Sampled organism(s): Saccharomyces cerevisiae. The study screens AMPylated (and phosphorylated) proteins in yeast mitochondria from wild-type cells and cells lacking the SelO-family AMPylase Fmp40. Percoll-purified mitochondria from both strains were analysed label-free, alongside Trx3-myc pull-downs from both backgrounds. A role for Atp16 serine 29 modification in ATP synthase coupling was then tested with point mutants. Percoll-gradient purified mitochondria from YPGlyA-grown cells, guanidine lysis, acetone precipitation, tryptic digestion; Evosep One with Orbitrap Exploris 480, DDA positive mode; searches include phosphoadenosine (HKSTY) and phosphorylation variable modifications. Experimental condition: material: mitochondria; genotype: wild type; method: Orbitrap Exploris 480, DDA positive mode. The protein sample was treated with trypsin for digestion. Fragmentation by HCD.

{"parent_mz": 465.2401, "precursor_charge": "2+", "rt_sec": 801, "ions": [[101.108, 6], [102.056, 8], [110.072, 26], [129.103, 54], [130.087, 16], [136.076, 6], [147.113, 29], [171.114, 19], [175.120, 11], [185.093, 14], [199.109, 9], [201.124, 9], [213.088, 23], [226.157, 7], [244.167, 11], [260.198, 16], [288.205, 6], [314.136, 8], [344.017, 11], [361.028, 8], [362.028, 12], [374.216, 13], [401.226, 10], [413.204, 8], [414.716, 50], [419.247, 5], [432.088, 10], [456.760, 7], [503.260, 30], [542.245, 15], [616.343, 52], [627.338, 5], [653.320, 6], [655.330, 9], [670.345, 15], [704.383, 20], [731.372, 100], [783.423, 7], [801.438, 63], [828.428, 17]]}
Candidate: TPDLEQAR (0.99)
Molecular formula: C38H64N12O15 | Precursor error: +4.6 ppm | Matched intensity: 47% | Cleavages seen: 6 of 7 | Protein match: Mitochondrial 2-methylisocitrate lyase ICL2 (ICL2, Q12031) | Protein positions: 434-441 | Taxon: Saccharomyces cerevisiae | Neutral mass: 928.466 Da | Stretches of unproven order: Q6-A7
Interpreted peaks: 731.37 y6, 616.34 y5, 414.72 y7²⁺, 503.26 y4, 213.09 internal-PD, 171.11 a2, 828.43 y7, 185.09 internal-PD-CO, 374.22 y3, 175.12 y1, 199.11 b2, 314.14 b3, 102.06 E immonium
Probable co-eluting peptide: KPSLDEIK, 2+, precursor 465.27. Ions: 147.11 y1, 226.16 b2, 260.20 y2, 670.35 b6, 704.38 y6, 783.42 b7, 801.44 y7